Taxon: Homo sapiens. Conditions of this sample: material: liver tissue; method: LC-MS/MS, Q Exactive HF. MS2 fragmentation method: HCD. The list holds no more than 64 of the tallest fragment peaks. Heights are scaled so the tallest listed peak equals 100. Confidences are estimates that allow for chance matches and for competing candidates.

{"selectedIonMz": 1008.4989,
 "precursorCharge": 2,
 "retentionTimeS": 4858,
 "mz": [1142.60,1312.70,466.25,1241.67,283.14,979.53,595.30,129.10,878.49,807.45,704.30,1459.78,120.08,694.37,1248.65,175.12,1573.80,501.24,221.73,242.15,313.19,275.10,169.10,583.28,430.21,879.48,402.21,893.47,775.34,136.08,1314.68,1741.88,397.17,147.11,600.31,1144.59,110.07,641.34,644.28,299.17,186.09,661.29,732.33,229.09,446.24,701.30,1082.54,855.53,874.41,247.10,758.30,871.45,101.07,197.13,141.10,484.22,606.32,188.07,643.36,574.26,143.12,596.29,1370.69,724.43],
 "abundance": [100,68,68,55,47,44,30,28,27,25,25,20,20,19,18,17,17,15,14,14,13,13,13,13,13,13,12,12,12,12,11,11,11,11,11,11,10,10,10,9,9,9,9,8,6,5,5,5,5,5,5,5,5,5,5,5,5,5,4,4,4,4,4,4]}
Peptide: [Carbamyl]-SGSPANFAVYTALVEPHGR (99%)
Molecular formula: C89H134N26O28
Monoisotopic mass: 2014.9861 Da
From protein: Serine hydroxymethyltransferase, cytosolic (SHMT1, P34896)
Protein positions: 119-137
Stretches of unproven order: S1-G2, P4-A5, P16-G18
Annotated peaks: 110.07 imm(H), 120.08 imm(F), 136.08 imm(Y), 141.10 internal PA-CO, 169.10 internal PA, 175.12 y1, 186.09 internal AN, 188.07 b2, 247.10 a3, 275.10 b3, 283.14 internal PAN, 430.21 internal PANF, 466.25 y4, 501.24 internal PANFA, 595.30 y5, 694.37 y6, 704.30 b7, 758.30 b8-NH3, 775.34 b8, 807.45 y7, 871.45 y16^2, 874.41 b9, 878.49 y8, 979.53 y9, 1142.60 y10, 1241.67 y11, 1312.70 y12, 1459.78 y13, 1573.80 y14, 1741.88 y16